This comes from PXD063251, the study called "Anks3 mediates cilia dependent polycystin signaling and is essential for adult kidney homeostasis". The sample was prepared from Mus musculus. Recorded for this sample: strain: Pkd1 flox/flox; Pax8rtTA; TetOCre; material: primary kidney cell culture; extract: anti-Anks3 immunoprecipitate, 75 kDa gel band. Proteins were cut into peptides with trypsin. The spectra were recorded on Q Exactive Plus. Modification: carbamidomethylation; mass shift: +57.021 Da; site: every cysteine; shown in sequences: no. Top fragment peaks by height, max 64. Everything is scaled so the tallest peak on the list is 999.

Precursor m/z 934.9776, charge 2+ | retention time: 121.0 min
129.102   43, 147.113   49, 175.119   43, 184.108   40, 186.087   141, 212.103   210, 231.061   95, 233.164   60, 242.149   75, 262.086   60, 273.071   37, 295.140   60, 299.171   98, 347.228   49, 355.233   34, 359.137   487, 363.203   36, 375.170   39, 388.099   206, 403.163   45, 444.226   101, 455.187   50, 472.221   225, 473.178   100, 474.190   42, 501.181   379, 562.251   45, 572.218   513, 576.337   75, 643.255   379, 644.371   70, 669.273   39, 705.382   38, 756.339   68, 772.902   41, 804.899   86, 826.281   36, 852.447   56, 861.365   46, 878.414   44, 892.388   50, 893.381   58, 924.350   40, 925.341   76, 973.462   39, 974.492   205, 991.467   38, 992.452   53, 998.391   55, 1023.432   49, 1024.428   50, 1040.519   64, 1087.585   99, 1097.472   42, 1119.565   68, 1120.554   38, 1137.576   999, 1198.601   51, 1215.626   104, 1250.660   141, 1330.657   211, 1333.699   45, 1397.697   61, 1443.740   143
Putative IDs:
- LFPNM(ox)LPSTFETQSIK (99%)
Modified residues: oxidation on M5; Formula: C85H133N19O26S; Calculated mass: 1867.9390 Da; Precursor mass error: +0.9 ppm; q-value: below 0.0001; Protein match: Mitochondrial proton/calcium exchanger protein (Letm1, Q9Z2I0); Protein's organism: Mus musculus; Neutral mass: 1867.941 Da
Annotated peaks: {"y1 +K": 147.11, "y3 +SI": 347.23, "y5 +TQ": 576.34, "y6 +E": 705.38, "y7 +F": 852.45, "y9 +ST": 1040.52, "y10 +P": 1137.58, "y11 +L": 1250.66, "y12 +M(ox)": 1397.70, "y14++ +PN": 804.90, "y1-H2O": 129.10, "y10-H2O": 1119.57, "y10-NH3": 1120.55, "y12-CH4SO": 1333.70, "y14-CH4SO++": 772.90, "b12-CH4SO": 1330.66, "a2": 233.16, "int PNM(ox)": 359.14, "int NM(ox)L": 375.17, "int PNM(ox)L": 472.22, "int PSTFE": 562.25}